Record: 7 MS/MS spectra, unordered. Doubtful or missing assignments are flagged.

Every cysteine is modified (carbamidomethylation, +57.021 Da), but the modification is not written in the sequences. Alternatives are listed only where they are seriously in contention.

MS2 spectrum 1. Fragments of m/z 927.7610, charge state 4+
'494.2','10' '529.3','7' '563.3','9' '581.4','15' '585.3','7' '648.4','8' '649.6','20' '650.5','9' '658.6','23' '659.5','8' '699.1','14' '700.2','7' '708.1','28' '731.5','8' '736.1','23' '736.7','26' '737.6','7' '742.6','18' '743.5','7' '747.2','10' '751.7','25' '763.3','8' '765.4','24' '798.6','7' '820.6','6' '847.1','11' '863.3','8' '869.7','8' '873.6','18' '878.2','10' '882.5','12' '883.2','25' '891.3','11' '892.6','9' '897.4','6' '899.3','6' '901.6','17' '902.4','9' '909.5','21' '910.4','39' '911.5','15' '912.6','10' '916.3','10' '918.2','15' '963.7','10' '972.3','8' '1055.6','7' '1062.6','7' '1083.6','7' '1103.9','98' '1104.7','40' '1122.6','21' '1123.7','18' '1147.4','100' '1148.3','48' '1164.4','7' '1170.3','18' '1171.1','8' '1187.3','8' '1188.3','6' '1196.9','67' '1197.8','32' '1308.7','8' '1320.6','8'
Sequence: KAPPPATEVNGPGVVSPQDINVGIN(deam)SPVRPLPPPPAK
Confidence in the match: 30%
Other contenders: KAPPPATEVN(deam)GPGVVSPQDINVGINSPVRPLPPPPAK [10%]; KAPPPATEVNGPGVVSPQDIN(deam)VGINSPVRPLPPPPAK [10%]; KAPPPATEVNGPGVVSPQDINVGINSPVRPLPPPPAK selected as M+1 [5%]; something unlisted [45%]
Peaks accounted for for the leading candidate:
658.6 → b14(2+)
708.1 → b15(2+)
736.7 → y21(3+)
742.6 → y14(2+) or b16-H2O(2+)
751.7 → b16(2+)
820.6 → y16(2+)
883.2 → y26(3+)
1055.6 → y20(2+)
1062.6 → b11
1147.4 → y22(2+)
1196.9 → y23(2+)

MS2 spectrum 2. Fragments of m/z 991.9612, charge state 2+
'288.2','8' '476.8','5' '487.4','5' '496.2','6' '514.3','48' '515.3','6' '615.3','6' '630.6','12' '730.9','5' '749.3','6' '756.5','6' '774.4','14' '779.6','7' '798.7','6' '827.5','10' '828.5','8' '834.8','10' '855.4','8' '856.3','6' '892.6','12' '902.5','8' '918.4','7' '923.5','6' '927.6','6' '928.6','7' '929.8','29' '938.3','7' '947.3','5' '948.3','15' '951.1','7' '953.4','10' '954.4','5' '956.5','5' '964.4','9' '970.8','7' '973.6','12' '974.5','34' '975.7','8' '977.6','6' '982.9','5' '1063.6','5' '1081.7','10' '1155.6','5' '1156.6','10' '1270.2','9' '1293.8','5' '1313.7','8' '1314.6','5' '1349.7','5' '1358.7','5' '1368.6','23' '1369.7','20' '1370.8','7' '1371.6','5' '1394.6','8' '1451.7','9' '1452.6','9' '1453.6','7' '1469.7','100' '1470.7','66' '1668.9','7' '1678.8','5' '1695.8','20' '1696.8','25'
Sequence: WQGDQPN(deam)GEKQTVPEPTA
Confidence in the match: 95%
Share of listed intensity explained: 53% | Backbone bonds with an ion: 6 of 17 | Order not fixed by the main ion series: W1-Q2, G3-D4, P6-N7, G8-V13, P14-E15, P16-A18
Peaks accounted for:
288.2 → y3
476.8 → y9-H2O(2+)
487.4 → b4
496.2 → y5-H2O
514.3 → y5
515.3 → y5+i
615.3 → b5
827.5 → b7
834.8 → y16(2+)
982.9 → prec-H2O(2+)
1156.6 → y11
1368.6 → y13
1369.7 → y13+i
1451.7 → b13-H2O
1452.6 → b13-NH3
1453.6 → b13-NH3+i
1469.7 → b13
1470.7 → b13+i
1668.9 → y16
1678.8 → b15-NH3
1695.8 → b15
1696.8 → b15+i

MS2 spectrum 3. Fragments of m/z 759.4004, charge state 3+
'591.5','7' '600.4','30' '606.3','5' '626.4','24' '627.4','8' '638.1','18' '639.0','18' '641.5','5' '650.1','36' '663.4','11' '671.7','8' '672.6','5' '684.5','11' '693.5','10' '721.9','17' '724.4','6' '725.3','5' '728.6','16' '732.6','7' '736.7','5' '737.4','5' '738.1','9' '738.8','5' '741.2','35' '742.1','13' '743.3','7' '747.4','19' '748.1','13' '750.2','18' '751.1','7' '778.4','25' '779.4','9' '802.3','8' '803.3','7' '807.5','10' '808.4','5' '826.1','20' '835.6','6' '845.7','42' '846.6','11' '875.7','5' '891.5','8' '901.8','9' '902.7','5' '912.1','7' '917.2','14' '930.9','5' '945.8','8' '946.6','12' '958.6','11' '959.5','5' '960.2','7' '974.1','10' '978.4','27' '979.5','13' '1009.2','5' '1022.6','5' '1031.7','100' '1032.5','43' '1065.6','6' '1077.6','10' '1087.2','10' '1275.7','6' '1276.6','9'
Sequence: RN(deam)GVVVPNSQFVSIDGSTGTLK
Confidence in the match: 90%
Share of listed intensity explained: 39% | Backbone bonds with an ion: 11 of 21 | Order not fixed by the main ion series: R1-V5, P7-F11, S17-G19
Peaks accounted for:
600.4 → b11(2+)
606.3 → y6
626.4 → b6
627.4 → b6+i
650.1 → b12(2+)
663.4 → y7
684.5 → b13-H2O(2+)
693.5 → b13(2+)
741.2 → b14-H2O(2+)
750.2 → b14(2+)
778.4 → y8
779.4 → y8+i
807.5 → b15(2+)
826.1 → y16(2+)
875.7 → y17(2+)
891.5 → y9
958.6 → b19(2+)
978.4 → y10
979.5 → y10+i
1009.2 → b20(2+)
1065.6 → b21(2+)
1077.6 → y11

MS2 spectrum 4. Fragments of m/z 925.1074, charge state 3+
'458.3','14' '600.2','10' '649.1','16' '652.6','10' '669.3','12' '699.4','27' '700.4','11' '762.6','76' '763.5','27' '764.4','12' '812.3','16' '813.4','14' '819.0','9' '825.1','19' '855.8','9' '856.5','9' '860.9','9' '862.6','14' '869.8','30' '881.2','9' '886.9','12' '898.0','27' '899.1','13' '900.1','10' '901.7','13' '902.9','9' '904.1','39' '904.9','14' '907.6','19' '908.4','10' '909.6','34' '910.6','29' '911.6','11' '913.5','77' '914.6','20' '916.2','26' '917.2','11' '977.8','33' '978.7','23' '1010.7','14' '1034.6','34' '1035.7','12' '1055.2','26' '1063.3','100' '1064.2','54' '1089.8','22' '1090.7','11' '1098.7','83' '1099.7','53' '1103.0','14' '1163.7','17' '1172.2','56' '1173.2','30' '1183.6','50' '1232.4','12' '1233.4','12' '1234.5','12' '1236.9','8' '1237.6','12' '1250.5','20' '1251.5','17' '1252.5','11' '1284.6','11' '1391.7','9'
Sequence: N(deam)GEEM(ox)AGNTDTLPIDTSTPIPETKPK
Confidence in the match: 90%
Share of listed intensity explained: 42% | Backbone bonds with an ion: 14 of 25 | Order not fixed by the main ion series: G2-E3, T9-D10, P13-S17, P21-K26
Peaks accounted for:
649.1 → b6
699.4 → y6
700.4 → y6+i
762.6 → y14(2+)
812.3 → y7
819.0 → y15(2+)
869.8 → y16(2+)
886.9 → y25(3+)
909.6 → y8
977.8 → y18(2+)
1010.7 → y9
1034.6 → y19(2+)
1063.3 → y20(2+)
1098.7 → y21(2+)
1172.2 → y22(2+)
1232.4 → b12-H2O
1233.4 → b12-H2O+i
1236.9 → y23(2+)
1250.5 → b12
1251.5 → b12+i

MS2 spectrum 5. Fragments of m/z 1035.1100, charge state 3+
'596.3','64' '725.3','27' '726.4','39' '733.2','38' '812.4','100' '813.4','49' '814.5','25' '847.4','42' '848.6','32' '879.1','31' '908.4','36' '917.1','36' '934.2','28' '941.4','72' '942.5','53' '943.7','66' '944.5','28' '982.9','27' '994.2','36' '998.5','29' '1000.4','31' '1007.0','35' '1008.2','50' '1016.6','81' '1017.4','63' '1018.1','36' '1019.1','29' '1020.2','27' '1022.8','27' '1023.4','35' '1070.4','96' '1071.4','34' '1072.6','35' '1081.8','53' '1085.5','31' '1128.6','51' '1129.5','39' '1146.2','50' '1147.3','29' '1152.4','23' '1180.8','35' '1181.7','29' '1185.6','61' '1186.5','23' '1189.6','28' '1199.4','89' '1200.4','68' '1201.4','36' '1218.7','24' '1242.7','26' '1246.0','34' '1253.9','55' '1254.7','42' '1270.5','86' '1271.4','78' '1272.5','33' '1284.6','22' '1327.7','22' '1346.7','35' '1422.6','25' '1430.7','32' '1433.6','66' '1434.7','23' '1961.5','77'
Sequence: NKYDVLNSVGQQCYYAEEESEFCNR selected as M+1
Confidence in the match: 85%
Other contenders: something unlisted [15%]
Share of listed intensity explained: 55% | Backbone bonds with an ion: 15 of 24 | Order not fixed by the main ion series: N1-K2, Y3-L6, S8-G10, C13-Y14, C23-R25
Peaks accounted for:
596.3 → y4
725.3 → y5
812.4 → y6
813.4 → y6+i
847.4 → b7
879.1 → y13(2+)
917.1 → b15(2+)
934.2 → y14-H2O(2+)
941.4 → y7
942.5 → y7+i
1007.0 → y15(2+)
1070.4 → y8
1071.4 → y8+i
1072.6 → b10-H2O or b18-H2O(2+)
1081.8 → b18(2+)
1128.6 → y18(2+)
1146.2 → b19(2+)
1185.6 → y19(2+)
1189.6 → b20(2+)
1199.4 → y9
1200.4 → y9+i
1218.7 → b11
1253.9 → b21(2+)
1270.5 → y10
1271.4 → y10+i
1327.7 → b22(2+)
1346.7 → b12
1430.7 → y23(2+)
1433.6 → y11
1434.7 → y11+i

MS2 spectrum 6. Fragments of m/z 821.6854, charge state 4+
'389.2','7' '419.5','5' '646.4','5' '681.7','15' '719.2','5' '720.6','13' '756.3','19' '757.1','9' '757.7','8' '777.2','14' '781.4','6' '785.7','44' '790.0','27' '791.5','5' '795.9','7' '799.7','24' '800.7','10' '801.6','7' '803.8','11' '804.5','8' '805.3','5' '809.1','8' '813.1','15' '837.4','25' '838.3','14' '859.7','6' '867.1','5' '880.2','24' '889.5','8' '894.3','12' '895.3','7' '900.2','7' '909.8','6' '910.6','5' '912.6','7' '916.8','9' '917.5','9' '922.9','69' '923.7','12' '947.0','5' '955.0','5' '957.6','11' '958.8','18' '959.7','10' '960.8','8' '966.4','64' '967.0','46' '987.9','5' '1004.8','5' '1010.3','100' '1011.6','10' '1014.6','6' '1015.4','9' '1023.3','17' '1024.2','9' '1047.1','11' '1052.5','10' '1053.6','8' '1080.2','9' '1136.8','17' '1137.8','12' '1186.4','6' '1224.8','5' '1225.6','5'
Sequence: KIEGLEELVNLEELYASHNGIEKVEGLEK selected as M+1
Confidence in the match: 60%
Other contenders: KIEGLEELVNLEELYASHN(deam)GIEKVEGLEK [25%]
Either deamidation, or the instrument picked a heavier isotope.
Peaks accounted for for the leading candidate:
389.2 → y3
720.6 → y13(2+)
756.3 → y14(2+)
781.4 → b7-H2O
837.4 → y15(2+)
894.3 → y16(2+)
912.6 → b8
922.9 → b16(2+)
958.8 → y17(2+)
966.4 → b17(2+)
1023.3 → y18(2+)
1052.5 → y28(3+)
1136.8 → y20(2+)
1186.4 → y21(2+)

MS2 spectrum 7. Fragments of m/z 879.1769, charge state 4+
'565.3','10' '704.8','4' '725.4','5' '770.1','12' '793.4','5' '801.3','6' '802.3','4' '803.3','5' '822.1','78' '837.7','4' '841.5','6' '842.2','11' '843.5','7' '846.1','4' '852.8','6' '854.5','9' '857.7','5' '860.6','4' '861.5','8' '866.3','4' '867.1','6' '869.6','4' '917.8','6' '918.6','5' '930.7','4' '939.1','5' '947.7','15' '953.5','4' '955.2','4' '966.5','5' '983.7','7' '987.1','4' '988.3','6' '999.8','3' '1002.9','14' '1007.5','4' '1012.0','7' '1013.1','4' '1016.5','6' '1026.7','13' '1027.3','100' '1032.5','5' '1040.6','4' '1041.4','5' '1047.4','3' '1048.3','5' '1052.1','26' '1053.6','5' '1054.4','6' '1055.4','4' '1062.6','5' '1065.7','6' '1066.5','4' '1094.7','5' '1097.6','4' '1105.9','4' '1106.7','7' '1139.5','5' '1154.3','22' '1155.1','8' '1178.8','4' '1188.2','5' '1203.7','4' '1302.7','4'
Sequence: VLQTVLAGEEVYSTEGQNLVNDVTCEVFENR selected as M+1
Confidence in the match: 90%
Share of listed intensity explained: 15% | Backbone bonds with an ion: 11 of 30 | Order not fixed by the main ion series: V1-A7, G8-E10, G16-V23, E26-V27, F28-R31
Peaks accounted for:
565.3 → y4
725.4 → b7
793.4 → y6
947.7 → y16(2+)
953.5 → y7
1002.9 → y17-H2O(2+)
1012.0 → y17(2+)
1040.6 → b10
1054.4 → y8
1055.4 → y8+i
1062.6 → y18(2+)
1139.5 → b11
1302.7 → b12

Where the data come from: This one is from Magallana gigas. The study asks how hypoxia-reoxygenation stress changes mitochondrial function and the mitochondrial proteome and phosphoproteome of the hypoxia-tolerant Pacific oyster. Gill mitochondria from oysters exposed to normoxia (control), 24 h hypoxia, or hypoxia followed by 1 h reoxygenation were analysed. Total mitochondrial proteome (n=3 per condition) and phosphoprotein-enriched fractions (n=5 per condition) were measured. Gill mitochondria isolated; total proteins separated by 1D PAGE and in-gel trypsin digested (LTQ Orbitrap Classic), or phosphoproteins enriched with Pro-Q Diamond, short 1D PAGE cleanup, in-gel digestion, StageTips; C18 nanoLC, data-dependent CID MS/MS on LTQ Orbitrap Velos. enzyme=trypsin. Expect fragment mass errors of up to 0.5 m/z.